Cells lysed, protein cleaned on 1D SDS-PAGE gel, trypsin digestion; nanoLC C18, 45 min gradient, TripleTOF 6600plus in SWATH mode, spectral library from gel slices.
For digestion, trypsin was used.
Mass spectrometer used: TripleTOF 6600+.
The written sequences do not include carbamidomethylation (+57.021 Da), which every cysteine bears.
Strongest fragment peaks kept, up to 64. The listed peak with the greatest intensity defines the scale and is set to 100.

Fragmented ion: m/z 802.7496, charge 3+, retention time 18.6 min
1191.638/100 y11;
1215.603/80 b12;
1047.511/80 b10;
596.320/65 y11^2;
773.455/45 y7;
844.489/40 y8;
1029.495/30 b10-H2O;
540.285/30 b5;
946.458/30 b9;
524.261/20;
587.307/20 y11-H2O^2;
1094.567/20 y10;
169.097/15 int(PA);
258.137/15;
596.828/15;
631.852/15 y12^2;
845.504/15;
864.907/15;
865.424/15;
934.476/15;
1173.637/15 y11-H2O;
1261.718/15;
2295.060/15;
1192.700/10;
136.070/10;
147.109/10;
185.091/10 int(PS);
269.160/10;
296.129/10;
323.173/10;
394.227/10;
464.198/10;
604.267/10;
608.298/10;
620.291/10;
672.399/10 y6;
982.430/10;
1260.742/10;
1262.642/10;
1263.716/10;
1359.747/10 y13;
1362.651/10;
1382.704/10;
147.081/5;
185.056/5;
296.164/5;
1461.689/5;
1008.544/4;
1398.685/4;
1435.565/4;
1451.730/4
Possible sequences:
  LPSQNPPPDTPAPSYATGQVLQK | very likely
Mods: none
Molecular formula: C107H168N28O35
Error: +1.8 ppm
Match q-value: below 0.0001
Precursor neutral mass: 2405.227 Da
Order not fixed by the main ion series: L1-N5, P6-D9, S14-Y15, G18-K23